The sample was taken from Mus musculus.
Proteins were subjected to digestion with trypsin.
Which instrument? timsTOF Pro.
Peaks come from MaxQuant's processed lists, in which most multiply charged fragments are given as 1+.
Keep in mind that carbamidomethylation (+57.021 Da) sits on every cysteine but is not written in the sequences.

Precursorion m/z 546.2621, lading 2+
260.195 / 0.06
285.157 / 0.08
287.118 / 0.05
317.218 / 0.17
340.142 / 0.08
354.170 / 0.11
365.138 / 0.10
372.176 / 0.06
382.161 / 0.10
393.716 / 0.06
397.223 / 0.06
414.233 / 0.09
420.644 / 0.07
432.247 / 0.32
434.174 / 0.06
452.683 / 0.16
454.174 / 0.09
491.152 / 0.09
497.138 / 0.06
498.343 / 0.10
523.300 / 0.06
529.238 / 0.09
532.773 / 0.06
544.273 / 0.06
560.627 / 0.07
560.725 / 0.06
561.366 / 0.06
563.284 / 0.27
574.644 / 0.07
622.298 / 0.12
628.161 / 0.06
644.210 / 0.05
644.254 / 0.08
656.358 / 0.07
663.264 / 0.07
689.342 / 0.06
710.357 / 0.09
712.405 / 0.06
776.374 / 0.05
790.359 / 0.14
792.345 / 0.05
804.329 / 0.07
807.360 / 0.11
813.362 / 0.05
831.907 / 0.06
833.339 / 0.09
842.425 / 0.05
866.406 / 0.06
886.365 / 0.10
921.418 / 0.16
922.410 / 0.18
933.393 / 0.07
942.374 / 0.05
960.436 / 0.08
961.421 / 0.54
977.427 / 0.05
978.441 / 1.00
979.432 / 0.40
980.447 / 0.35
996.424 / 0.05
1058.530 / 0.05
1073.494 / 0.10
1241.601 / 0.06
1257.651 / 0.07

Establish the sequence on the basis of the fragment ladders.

Precursor record: m/z 546.2621 | charge 2+ | neutral mass 1090.510 Da.

Stepping through the y ions from the C-terminus, beginning from water plus a proton (19.018):
y2 260.195: +241.177 = a gap that could be K + L/I
y3 317.218: +57.023 = G
y4 432.247: +115.029 = D
y5 563.284: +131.037 = M
y6 710.357: +147.073 = F
y7 807.360: +97.003 = N(-17.03)
y8 921.418: +114.058 = N
y9 978.441: +57.023 = G
Interval from the last y ion to the full peptide (MH+): 113.08 = L/I

b-ion ladder, read starting at the N-terminus, from a single proton (1.007):
b ion 285.157: +284.150 = a gap that could be Q + R
b ion 529.238: +244.081 = a gap that could be D + E, or M(+15.99) + P

From these steps alone: LGNN[-17.0265]FMDG{241.177}. L is written for L/I.

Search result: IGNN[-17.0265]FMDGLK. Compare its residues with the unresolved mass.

LK accounts for the 241.177 gap (calc. 241.179).
Peptide mass: 1090.512 Da (calculated).

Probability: 0.85
Peak assignments: 260.195 = y2; 317.218 = y3; 432.247 = y4; 563.284 = y5; 710.357 = y6; 807.360 = y7; 921.418 = y8; 978.441 = y9; 285.157 = b3; 529.238 = b5; 414.233 = y4-H2O; 790.359 = y7-NH3; 960.436 = y9-H2O; 961.421 = y9-NH3; 365.138 = b4-NH3